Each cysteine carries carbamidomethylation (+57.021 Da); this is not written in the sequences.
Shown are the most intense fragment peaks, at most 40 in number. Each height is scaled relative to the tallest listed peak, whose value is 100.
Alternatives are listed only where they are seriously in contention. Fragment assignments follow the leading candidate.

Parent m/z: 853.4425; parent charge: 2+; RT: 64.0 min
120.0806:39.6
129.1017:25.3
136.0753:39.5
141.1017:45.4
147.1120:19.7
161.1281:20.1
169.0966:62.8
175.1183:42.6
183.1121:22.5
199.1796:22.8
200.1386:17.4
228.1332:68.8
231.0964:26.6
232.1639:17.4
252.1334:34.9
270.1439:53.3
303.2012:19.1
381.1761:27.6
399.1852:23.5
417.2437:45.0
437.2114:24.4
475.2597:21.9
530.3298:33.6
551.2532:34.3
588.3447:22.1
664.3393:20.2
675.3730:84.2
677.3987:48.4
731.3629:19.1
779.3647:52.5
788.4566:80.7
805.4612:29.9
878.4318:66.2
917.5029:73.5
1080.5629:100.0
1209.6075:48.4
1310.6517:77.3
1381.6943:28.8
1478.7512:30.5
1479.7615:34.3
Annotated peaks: y1 +R (175.12), y4 +NSV (475.26), y5 +L (588.34), y6 +S (675.37), y7 +I (788.46), y8 +E (917.50), y9 +Y (1080.56), y10 +E (1209.61), y11 +T (1310.65), y12 +A (1381.69), y13 +P (1478.75), b2 +LN (228.13), y13-NH3++ (731.36), a2 (200.14), internal PA-CO (141.10), internal PA (169.10), internal TE (231.10), internal PAT-H2O (252.13), internal PAT (270.14), internal PATE (399.19), immonium Y (136.08), y13 M+1 (1479.76)
Ranking:
1) LNPATEYEISLNSVR | 99%
PTMs: none
Formula: C74H120N20O26
Calculated monoisotopic mass: 1704.8683 Da
Intensity explained: 65%
Measured neutral mass: 1704.870 Da
Order not shown by the fragments: L1-N2, N12-V14

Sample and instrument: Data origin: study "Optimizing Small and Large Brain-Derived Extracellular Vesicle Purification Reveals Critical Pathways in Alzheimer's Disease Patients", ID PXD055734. Species sampled: Homo sapiens. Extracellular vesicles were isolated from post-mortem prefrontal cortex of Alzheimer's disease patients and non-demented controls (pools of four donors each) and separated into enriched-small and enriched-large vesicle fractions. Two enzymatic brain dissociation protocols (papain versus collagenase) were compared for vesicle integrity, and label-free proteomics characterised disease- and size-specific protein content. Proteolytic enzyme: trypsin. MS/MS on Q Exactive, fragmentation by HCD.